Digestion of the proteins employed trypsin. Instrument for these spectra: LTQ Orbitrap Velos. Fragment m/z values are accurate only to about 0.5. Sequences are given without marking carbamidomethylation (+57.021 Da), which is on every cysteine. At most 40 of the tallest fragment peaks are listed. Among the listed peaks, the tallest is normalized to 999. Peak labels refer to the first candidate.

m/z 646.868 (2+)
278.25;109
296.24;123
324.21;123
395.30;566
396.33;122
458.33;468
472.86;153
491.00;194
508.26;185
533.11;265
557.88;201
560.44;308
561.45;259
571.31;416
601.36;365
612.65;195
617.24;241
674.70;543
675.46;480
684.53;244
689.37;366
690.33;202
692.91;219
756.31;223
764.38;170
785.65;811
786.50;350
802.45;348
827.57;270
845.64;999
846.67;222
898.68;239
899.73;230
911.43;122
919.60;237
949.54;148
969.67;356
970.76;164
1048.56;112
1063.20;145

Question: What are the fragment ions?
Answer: 458.33: y4, 571.31: y5 +L, 684.53: y6 +L, 785.65: y7 +T, 898.68: y8 +I, 969.67: y9 +A, 324.21: b2 +CY, 395.30: b3 +A, 508.26: b4 +I, 296.24: a2, 396.33: b3 M+1, 786.50: y7 M+1, 970.76: y9 M+1

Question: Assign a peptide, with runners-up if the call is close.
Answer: CYAITLLPTIK
Confidence: confident, 99%
Next best: nothing close

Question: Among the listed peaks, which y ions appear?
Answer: y4, y5, y6, y7, y8 and y9.

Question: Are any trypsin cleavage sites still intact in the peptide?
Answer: No missed cleavages.

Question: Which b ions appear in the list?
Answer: b2, b3 and b4.

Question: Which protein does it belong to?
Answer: Cation channel sperm-associated auxiliary subunit beta (Catsperb, A2RTF1), residues 818 to 828.